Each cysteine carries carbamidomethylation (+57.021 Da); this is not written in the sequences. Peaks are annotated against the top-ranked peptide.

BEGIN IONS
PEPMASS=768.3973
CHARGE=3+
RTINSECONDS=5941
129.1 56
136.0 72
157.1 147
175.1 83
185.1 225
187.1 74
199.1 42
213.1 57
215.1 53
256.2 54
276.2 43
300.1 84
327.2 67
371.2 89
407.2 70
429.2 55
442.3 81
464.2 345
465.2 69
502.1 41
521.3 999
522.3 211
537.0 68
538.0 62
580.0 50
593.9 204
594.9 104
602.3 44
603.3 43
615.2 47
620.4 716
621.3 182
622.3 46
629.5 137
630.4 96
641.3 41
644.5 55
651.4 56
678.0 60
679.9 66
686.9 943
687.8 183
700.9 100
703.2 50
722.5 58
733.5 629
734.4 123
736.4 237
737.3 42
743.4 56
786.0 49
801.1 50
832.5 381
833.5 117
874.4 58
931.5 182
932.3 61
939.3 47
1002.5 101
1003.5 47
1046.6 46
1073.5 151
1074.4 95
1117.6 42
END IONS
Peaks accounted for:
175.1 → y1+
276.2 → y2+
407.2 → y3+
464.2 → y4+
521.3 → y5+
620.4 → y6+
733.5 → y7+
832.5 → y8+
1046.6 → y10+
1117.6 → y11+
185.1 → b2+
256.2 → b3+
371.2 → b4+
442.3 → b5+
1073.5 → b11+
593.9 → b12++
629.5 → b13++
686.9 → b14++
736.4 → b15++
786.0 → b16++
157.1 → y1-H2O+ or a2+
931.5 → y9+ or y18++
465.2 → y4+ isotope
522.3 → y5+ isotope
621.3 → y6+ isotope
734.4 → y7+ isotope
833.5 → y8+ isotope
1074.4 → b11+ isotope
Putative peptide: ALADAGMKADEIADVVLVGGMTR
Match probability: 99%
Alternative assignments: none
Precursor mass error: +1.7 ppm
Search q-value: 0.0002
Observed mass: 2302.170 Da
Order not fixed by the main ion series: A1-L2, G6-E11

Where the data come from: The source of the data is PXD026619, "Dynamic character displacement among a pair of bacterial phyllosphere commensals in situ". Species in the dataset: Rhizobium sp. Leaf68 and Sphingomonas sp. Leaf257. Cleavage enzyme: trypsin. These are HCD spectra acquired on Orbitrap Fusion. Expect fragment mass errors of up to 0.5 m/z.